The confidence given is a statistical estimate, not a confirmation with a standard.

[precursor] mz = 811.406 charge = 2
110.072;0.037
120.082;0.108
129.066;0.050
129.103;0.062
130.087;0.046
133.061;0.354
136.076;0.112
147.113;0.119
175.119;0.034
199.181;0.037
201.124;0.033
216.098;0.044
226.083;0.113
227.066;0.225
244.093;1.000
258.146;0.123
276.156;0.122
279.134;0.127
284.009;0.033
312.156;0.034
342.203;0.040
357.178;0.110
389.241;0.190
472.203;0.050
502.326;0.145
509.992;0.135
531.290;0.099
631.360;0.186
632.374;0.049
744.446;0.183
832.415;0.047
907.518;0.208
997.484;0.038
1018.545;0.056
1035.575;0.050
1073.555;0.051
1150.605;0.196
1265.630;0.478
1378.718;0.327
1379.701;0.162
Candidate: DQLN[+0.9840]DQYLELLEK
Assignment confidence: very strong
PTMs: deamidation on N4 | Elemental formula: C71H112N16O27 | Monoisotopic mass: 1620.7883 Da | Matched intensity: 74% | Bond coverage: 11 of 12 | Taxon: Homo sapiens
Annotated peaks:
244.093	b2
1265.630	y10
1378.718	y11
227.066	b2-NH3
907.518	y7
1150.605	y9
389.241	y3
631.360	y5
744.446	y6
502.326	y4
258.146	y2-H2O
276.156	y2
147.113	y1
226.083	b2-H2O
136.076	Y immonium
357.178	b3
129.103	y1-H2O
1018.545	y8-NH3
1035.575	y8
472.203	b4
130.087	y1-NH3
216.098	a2

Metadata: In terms of species, the sample is from Homo sapiens. Protein digestion was performed with trypsin. The fragmentation method was HCD.